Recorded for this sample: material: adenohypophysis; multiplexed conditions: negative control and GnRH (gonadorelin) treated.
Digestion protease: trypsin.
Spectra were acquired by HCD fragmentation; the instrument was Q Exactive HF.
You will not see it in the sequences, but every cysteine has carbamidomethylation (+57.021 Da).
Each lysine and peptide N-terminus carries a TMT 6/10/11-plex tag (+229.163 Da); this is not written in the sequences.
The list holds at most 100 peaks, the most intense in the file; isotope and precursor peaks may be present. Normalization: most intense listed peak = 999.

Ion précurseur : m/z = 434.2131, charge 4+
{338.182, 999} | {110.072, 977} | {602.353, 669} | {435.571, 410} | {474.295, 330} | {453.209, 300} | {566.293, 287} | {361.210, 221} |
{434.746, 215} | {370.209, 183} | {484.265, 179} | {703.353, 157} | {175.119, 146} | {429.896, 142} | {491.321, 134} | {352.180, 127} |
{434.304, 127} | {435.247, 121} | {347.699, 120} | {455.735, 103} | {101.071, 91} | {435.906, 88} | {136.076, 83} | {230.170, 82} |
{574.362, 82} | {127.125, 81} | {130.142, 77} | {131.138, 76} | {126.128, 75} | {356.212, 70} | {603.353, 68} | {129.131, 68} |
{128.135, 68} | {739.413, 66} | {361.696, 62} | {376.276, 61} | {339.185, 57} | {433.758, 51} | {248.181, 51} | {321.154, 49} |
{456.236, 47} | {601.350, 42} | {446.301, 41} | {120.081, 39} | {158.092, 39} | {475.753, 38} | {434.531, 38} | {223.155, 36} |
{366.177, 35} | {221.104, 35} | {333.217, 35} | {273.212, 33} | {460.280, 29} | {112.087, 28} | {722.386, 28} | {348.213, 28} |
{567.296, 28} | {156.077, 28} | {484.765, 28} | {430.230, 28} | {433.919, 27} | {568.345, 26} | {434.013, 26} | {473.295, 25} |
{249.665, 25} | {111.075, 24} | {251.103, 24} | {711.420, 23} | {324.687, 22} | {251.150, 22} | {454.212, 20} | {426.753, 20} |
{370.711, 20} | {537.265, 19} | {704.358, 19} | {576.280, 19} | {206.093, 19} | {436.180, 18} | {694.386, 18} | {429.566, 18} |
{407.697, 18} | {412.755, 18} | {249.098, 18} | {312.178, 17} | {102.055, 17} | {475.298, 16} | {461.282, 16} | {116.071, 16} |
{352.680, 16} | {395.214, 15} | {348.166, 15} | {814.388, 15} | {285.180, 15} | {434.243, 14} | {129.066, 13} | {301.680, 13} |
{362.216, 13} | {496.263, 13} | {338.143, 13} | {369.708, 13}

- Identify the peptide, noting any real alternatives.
  RFDFDYTTM[Oxidation]HR
P(correct): 0.95

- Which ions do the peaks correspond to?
  Imm-H 110.072
Imm-H M+1 111.075
Imm-R-NH3 112.087
Imm-F 120.081
reporter ion 126.128
reporter ion 127.125
reporter ion 128.135
reporter ion 129.131
reporter ion 130.142
reporter ion 131.138
Imm-Y 136.076
y1-NH3 158.092
y1 175.119
tag ion 230.170
y2 312.178
b3++ 324.687
y3-CH4SO 395.214
b5++ 455.735
b5++ M+1 456.236
y4-CH4SO 496.263
b6++ 537.265